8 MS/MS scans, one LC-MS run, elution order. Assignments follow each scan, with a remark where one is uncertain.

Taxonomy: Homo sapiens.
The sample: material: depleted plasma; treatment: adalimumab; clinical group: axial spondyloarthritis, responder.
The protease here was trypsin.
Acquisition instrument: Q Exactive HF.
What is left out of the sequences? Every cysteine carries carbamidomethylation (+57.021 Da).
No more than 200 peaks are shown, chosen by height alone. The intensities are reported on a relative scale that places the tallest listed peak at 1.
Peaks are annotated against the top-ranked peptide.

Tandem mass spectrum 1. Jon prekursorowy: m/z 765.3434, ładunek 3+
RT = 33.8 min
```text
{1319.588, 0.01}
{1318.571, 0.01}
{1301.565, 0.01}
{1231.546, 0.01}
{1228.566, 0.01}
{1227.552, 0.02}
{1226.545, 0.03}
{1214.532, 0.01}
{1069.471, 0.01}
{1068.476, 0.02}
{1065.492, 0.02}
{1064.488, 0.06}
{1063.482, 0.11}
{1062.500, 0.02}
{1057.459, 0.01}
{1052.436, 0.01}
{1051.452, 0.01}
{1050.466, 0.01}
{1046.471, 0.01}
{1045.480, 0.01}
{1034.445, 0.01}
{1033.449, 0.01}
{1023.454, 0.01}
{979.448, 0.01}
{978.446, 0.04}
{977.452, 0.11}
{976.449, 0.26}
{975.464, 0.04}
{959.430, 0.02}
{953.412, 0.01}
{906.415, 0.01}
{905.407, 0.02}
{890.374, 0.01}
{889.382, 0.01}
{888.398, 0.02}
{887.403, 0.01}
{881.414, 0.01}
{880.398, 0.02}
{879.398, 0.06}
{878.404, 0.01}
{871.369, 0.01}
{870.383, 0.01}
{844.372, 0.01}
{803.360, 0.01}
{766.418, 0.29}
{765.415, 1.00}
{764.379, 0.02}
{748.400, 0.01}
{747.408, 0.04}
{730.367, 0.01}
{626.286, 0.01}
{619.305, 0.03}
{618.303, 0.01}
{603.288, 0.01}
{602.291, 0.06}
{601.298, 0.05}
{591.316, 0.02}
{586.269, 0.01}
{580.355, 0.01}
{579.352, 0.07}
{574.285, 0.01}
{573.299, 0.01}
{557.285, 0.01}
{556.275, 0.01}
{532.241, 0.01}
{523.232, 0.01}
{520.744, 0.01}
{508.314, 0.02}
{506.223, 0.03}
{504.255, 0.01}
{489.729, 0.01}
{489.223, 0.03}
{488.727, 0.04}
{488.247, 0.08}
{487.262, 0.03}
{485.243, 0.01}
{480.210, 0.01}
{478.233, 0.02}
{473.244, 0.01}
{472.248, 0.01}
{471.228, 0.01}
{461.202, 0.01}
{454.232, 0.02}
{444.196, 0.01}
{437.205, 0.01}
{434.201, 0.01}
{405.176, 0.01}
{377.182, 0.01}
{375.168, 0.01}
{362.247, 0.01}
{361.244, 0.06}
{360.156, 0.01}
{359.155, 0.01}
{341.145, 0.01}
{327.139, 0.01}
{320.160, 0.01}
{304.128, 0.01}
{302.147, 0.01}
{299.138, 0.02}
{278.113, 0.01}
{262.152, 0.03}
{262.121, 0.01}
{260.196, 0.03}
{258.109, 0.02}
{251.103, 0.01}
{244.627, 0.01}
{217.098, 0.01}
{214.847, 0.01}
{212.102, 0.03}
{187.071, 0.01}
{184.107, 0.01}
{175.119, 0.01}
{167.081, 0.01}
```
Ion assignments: y1+ +R (175.119) | y2+ +S (262.152) | y4+ +PQ[Deamidated] (488.247) | y4++ (244.627) | y5+ +N (602.291) | y7+ +NY (879.398) | y8+ +P (976.449) | y8++ (488.727) | y9+ +S (1063.482) | y9++ (532.241) | y10+ +Y (1226.545) | b2+ +FN (262.121) | b4+ +KN (504.255) | b5+ +N (618.303) | b8+ +EGT (905.407) | b9+ +Y (1068.476) | b10+ +Y (1231.546) | b11+ +S (1318.571) | y8-NH3+ (959.430) | y9-H2O+ (1045.480) | b8-H2O+ (887.403) | b9-H2O+ (1050.466) | b9-NH3+ (1051.452) | int(PN-CO) (184.107) | int(EG) (187.071) | int(PN) (212.102) | int(YS) (251.103) | int(NY) (278.113) | int(SPN) (299.138) | int(NPQ[Deamidated]) (341.145) | int(PNY) (375.168) | int(NKNN) (471.228) | y5+ isotope (603.288) | y7+ isotope (880.398) | b8+ isotope (906.415) | y8+ isotope (977.452) | y9+ isotope (1064.488) | y9+ 2nd isotope (1065.492) | b9+ isotope (1069.471) | y10+ isotope (1227.552)
Likeliest peptide: FNKNNEGTYYSPNYNPQ[Deamidated]SR
Confidence in the match: 0.90
Close rivals: -

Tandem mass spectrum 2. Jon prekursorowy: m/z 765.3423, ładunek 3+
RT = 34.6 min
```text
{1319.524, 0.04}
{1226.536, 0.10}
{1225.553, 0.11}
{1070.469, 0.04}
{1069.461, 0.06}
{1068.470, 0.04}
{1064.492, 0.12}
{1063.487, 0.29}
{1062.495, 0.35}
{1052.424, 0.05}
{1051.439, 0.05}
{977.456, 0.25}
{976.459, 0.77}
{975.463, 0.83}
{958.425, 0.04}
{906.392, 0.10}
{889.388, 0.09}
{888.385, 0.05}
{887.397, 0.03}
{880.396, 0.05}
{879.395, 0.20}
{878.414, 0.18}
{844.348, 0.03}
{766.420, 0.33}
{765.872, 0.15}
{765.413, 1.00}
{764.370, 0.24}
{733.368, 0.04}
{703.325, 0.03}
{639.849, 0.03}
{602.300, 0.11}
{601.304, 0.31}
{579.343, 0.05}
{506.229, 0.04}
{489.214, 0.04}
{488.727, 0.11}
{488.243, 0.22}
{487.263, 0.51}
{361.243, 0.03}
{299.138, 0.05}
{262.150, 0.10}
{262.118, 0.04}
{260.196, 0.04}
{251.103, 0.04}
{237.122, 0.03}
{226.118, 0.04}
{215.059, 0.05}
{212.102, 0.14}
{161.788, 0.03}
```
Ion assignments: y2+ +SR (262.150) | y4+ +PQ (487.263) | y5+ +N (601.304) | y7+ +NY (878.414) | y8+ +P (975.463) | y8++ (488.243) | y9+ +S (1062.495) | y10+ +Y (1225.553) | b2+ +FN (262.118) | b8+ (906.392) | b9+ +Y (1069.461) | y8-NH3+ (958.425) | b8-H2O+ (888.385) | b9-H2O+ (1051.439) | b9-NH3+ (1052.424) | int(PN) (212.102) | int(PQ) (226.118) | int(YS) (251.103) | y8+ isotope (976.459) | y8+ 2nd isotope (977.456) | b9+ isotope (1070.469)
Likeliest peptide: FNKN[Deamidated]NEGTYYSPNYNPQSR
Confidence in the match: 0.20
Close rivals: FNKNN[Deamidated]EGTYYSPNYNPQSR (0.20)

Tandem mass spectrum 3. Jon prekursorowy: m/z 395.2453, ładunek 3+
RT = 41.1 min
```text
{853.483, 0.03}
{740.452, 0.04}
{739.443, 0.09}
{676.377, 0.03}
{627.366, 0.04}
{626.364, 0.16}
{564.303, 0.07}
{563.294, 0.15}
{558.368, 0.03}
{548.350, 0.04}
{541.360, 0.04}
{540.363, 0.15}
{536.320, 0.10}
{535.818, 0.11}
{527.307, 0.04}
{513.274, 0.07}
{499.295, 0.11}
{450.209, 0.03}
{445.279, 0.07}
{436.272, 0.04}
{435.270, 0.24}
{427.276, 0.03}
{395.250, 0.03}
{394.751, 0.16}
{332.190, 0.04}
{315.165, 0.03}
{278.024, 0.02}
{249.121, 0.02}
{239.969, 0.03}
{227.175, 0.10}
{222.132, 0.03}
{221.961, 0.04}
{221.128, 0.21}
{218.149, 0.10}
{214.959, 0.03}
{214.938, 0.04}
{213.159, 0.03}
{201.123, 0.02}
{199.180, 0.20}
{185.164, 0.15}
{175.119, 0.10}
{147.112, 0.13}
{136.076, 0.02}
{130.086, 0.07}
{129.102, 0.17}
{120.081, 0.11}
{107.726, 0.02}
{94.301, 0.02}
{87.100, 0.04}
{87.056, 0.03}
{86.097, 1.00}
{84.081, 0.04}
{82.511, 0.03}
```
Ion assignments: y1+ +K (147.112) | y2+ +A (218.149) | y3+ +N (332.190) | y4+ +L (445.279) | y5+ +I (558.368) | y9++ (535.818) | b5+ (626.364) | b6+ +I (739.443) | y1-H2O+ (129.102) | y1-NH3+ (130.086) | y2-NH3+ (201.123) | y3-NH3+ (315.165) | y9-NH3++ (527.307) | int(IL-CO) (199.180) | int(IL) (227.175) | int(QRLN[Deamidated]) (513.274) | immonium K-NH3 (84.081) | immonium L/I (86.097) | immonium N (87.056) | immonium L/I isotope (87.100) | y9++ isotope (536.320) | b5+ isotope (627.366) | b6+ isotope (740.452)
Likeliest peptide: IQRLN[Deamidated]ILNAK
Confidence in the match: 0.55
Close rivals: IQ[Deamidated]RLNILNAK (0.45)

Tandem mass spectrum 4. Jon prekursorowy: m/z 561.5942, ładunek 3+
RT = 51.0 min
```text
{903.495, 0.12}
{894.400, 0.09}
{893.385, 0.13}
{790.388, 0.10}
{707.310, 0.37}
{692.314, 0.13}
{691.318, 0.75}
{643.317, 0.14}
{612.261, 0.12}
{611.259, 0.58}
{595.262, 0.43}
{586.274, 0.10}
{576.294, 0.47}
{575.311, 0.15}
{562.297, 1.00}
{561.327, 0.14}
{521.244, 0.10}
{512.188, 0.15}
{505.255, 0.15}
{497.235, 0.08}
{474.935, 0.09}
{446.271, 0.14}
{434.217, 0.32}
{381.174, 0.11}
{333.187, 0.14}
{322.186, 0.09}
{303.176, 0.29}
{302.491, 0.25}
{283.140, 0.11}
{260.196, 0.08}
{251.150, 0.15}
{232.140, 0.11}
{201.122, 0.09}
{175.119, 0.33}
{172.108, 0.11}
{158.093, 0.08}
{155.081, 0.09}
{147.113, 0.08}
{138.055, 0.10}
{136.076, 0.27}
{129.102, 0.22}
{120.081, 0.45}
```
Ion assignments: y1+ +R (175.119) | y2+ +G (232.140) | y3+ +A (303.176) | y4+ +M (434.217) | y5+ +A (505.255) | y6+ +A (576.294) | y7+ +D (691.318) | y8+ +V (790.388) | b4+ (512.188) | b5+ +V (611.259) | b8+ +PGQ (893.385) | y1-NH3+ (158.093) | int(PG) (155.081) | int(PGQ) (283.140) | int(PGQVD) (497.235) | b5+ isotope (612.261)
Likeliest peptide: DW[Oxidation]HGVPGQVDAAMAGR
Confidence in the match: 0.60
Close rivals: DWHGVP[Oxidation]GQVDAAMAGR (0.05)

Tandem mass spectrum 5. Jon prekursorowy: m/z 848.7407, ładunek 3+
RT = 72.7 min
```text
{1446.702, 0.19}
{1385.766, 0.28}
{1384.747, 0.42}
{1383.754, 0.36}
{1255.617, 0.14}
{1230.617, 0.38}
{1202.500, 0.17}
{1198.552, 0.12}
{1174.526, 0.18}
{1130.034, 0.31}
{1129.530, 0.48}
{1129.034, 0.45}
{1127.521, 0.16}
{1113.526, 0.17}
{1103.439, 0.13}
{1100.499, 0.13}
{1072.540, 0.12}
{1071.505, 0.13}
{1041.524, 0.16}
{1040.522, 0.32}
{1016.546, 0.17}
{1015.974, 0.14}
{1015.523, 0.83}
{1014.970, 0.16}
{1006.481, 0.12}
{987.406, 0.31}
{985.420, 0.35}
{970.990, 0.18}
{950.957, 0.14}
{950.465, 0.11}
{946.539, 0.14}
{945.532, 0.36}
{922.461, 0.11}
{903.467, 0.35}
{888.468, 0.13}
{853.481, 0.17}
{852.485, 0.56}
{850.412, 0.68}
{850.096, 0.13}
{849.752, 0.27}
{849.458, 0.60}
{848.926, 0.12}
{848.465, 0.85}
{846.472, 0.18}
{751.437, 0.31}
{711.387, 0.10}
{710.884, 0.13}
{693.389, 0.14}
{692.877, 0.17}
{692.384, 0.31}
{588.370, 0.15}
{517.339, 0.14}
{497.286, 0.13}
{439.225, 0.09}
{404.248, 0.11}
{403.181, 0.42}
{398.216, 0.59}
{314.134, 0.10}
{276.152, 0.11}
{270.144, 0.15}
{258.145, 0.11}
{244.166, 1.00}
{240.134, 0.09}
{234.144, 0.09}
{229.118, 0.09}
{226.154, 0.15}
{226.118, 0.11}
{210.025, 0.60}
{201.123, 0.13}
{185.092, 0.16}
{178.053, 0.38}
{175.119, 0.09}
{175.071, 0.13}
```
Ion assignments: y2+ +EK (276.152) | y3+ +K (404.248) | y4+ +L (517.339) | y5+ +A (588.370) | y6+ +Y (751.437) | y7+ +T (852.485) | y8+ +Y (1015.523) | y10+ +SQ (1230.617) | y12+ +SE (1446.702) | y17++ (1014.970) | y18++ +I (1071.505) | y19++ +D (1129.034) | b2+ +SS (175.071) | b4+ +ID (403.181) | b9+ (985.420) | y2-H2O+ (258.145) | y17-NH3++ (1006.481) | b3-H2O+ (270.144) | y7+ isotope (853.481) | y19++ isotope (1129.530) | y19++ 2nd isotope (1130.034)
Likeliest peptide: SSIDIENGFISESQYTYALKEK + a sodium ion in place of a proton (+21.982 Da) (site open)
Confidence in the match: 0.90
Close rivals: -

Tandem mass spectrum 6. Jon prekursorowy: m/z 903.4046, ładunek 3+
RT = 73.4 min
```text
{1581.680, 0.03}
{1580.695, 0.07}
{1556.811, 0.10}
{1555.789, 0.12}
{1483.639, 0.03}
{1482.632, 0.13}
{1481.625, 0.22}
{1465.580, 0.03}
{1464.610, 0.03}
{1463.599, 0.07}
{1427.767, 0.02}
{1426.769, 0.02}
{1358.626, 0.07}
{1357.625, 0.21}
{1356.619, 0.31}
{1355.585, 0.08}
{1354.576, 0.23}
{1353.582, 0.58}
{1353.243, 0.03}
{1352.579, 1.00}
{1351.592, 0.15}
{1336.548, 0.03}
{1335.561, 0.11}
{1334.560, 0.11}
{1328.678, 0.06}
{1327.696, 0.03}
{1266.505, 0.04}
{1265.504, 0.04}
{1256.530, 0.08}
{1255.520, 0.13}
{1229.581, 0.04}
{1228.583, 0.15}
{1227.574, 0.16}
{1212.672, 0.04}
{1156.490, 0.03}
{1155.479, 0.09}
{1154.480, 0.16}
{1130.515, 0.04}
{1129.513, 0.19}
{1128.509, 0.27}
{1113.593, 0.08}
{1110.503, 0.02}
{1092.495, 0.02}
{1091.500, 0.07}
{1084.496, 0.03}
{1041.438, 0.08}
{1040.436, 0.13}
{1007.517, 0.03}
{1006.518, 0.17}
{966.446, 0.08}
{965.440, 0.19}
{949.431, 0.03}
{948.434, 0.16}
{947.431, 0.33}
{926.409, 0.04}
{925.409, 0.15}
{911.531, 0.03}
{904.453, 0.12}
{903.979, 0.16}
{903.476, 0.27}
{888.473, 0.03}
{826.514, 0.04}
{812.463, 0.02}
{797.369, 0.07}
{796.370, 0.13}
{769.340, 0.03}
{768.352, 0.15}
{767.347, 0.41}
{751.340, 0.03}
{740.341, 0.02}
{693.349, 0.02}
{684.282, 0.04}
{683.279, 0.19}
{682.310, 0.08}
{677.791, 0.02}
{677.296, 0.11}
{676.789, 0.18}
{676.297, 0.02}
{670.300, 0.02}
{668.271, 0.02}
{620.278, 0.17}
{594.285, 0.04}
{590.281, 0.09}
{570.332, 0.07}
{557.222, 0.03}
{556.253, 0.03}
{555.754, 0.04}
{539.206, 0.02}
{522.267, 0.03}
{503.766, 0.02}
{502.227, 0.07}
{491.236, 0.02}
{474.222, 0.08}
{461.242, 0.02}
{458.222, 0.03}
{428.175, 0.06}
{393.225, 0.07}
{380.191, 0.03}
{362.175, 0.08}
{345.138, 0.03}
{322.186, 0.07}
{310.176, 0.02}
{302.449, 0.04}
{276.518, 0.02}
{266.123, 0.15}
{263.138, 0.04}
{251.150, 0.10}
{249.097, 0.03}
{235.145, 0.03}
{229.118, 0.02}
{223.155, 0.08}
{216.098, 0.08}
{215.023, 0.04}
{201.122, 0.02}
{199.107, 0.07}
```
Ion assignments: none made
Likeliest peptide: no confident match

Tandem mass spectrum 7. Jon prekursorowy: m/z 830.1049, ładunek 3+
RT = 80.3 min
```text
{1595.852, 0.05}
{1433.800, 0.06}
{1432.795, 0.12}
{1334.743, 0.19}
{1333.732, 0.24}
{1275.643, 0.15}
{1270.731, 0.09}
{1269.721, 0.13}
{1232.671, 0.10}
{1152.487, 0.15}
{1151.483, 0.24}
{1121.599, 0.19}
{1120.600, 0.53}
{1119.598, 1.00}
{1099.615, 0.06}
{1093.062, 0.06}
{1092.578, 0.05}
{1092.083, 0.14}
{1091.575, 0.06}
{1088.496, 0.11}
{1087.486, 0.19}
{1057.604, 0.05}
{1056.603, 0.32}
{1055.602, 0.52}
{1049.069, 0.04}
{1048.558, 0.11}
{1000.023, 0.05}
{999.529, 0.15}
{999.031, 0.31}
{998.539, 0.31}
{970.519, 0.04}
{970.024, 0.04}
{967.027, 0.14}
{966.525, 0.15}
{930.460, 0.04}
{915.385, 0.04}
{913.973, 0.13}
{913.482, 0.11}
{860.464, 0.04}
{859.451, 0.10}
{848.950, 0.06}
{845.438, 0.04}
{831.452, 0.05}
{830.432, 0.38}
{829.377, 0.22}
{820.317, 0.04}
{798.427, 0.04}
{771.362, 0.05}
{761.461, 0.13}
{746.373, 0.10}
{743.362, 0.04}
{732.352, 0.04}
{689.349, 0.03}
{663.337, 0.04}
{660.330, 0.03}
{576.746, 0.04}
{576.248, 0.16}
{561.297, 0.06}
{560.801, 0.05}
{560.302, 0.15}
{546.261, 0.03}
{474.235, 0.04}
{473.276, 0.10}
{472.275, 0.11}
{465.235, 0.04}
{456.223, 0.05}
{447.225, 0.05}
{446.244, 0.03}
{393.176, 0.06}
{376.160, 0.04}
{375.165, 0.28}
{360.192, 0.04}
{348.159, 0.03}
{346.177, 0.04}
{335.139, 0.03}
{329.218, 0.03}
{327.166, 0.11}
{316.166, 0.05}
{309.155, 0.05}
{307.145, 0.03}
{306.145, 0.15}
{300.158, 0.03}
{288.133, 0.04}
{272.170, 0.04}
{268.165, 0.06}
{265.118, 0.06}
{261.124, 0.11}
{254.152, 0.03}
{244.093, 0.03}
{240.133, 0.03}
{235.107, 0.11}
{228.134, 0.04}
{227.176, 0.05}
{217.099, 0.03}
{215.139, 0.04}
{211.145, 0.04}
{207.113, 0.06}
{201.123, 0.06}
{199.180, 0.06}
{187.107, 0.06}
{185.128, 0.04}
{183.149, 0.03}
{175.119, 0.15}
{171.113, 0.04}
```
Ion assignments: y6+ (761.461) | y9+ +PNM[Oxidation] (1119.598) | y9++ (560.302) | y10+ +I (1232.671) | y11+ +T (1333.732) | y12+ +V (1432.795) | y13+ +Y (1595.852) | y13++ (798.427) | y14++ +T (848.950) | y15++ +E (913.482) | y16++ +L (970.024) | y17++ +G (998.539) | y19++ +SV (1091.575) | b3+ +SAF (306.145) | b4+ +S (393.176) | y7-NH3++ (446.244) | y9-CH4SO+ (1055.602) | y11-CH4SO+ (1269.721) | y17-CH4SO++ (966.525) | b3-H2O+ (288.133) | b4-H2O+ (375.165) | b5-H2O+ (474.235) | int(TYVT) (465.235) | b3+ isotope (307.145) | y9++ isotope (560.801) | y17-CH4SO++ isotope (967.027) | y16++ isotope (970.519) | y9-CH4SO+ isotope (1056.603) | y9-CH4SO+ 2nd isotope (1057.604) | y19++ isotope (1092.083) | y19++ 2nd isotope (1092.578) | y9+ isotope (1120.600) | y9+ 2nd isotope (1121.599) | y11-CH4SO+ isotope (1270.731) | y11+ isotope (1334.743) | y12+ isotope (1433.800)
Likeliest peptide: SAFSVGLETYVTIPNM[Oxidation]PIRFTK isolated at M+1
Confidence in the match: 0.95
Close rivals: -

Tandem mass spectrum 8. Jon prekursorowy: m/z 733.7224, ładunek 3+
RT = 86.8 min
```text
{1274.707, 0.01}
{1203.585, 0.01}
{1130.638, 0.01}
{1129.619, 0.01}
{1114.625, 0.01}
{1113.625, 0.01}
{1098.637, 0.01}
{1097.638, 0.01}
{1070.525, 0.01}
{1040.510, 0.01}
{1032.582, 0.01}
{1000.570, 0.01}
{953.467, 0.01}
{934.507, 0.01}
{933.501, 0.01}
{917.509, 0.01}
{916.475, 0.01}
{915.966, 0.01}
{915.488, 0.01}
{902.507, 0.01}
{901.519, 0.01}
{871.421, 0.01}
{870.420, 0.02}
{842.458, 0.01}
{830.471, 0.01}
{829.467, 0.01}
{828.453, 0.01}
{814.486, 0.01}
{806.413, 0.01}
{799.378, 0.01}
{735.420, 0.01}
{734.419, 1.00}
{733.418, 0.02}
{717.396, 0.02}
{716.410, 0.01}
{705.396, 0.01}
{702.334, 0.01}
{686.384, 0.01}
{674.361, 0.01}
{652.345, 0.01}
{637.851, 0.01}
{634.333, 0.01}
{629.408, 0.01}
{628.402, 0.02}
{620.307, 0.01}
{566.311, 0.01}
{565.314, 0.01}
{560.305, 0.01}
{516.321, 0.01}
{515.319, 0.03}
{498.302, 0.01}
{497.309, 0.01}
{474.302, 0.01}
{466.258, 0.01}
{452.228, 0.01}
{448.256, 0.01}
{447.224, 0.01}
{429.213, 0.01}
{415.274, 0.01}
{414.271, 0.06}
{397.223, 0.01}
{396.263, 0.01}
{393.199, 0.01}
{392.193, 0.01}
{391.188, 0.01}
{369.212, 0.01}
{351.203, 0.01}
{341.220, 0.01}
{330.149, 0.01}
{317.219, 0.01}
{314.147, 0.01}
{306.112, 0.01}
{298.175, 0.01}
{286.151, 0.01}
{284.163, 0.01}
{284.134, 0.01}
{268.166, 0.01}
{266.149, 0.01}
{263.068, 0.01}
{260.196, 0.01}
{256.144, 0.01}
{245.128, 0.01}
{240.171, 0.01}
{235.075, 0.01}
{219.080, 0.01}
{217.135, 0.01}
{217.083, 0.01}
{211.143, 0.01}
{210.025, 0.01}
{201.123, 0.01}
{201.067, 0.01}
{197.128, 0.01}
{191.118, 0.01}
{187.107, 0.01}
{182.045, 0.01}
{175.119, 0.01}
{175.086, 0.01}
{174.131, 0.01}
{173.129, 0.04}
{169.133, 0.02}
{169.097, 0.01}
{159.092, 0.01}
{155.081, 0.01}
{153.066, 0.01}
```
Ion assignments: y2+ +LK (260.196) | y3+ +G (317.219) | y4+ +P (414.271) | y5+ +T (515.319) | y6+ +I (628.402) | y8+ +SW[Dioxidation] (933.501) | y9+ +V (1032.582) | y10+ +P (1129.619) | y10++ (565.314) | y16++ (915.966) | b2+ +SL (201.123) | b3+ +P (298.175) | b4+ +A (369.212) | b6+ +PW (652.345) | b10+ (1070.525) | y5-H2O+ (497.309) | y7-H2O+ (828.453) | y8-H2O+ (915.488) | y8-NH3+ (916.475) | b4-H2O+ (351.203) | b5-H2O+ (448.256) | b6-H2O+ (634.333) | a2+ (173.129) | a4+ (341.220) | int(PG) (155.081) | int(PA) (169.097) | int(PV-CO) (169.133) | int(VS) (187.107) | int(PV) (197.128) | int(LP) (211.143) | int(M[Oxidation]A) (219.080) | int(SM[Oxidation]) (235.075) | int(PAP) (266.149) | int(APV) (268.166) | int(SM[Oxidation]A) (306.112) | int(PWL) (397.223) | int(PAPW) (452.228) | immonium W (159.092) | a2+ isotope (174.131) | y4+ isotope (415.274) | y5+ isotope (516.321) | y6+ isotope (629.408) | y8+ isotope (934.507)
Likeliest peptide: SLPAPWLSM[Oxidation]APVSW[Dioxidation]ITPGLK
Confidence in the match: 0.75
Close rivals: -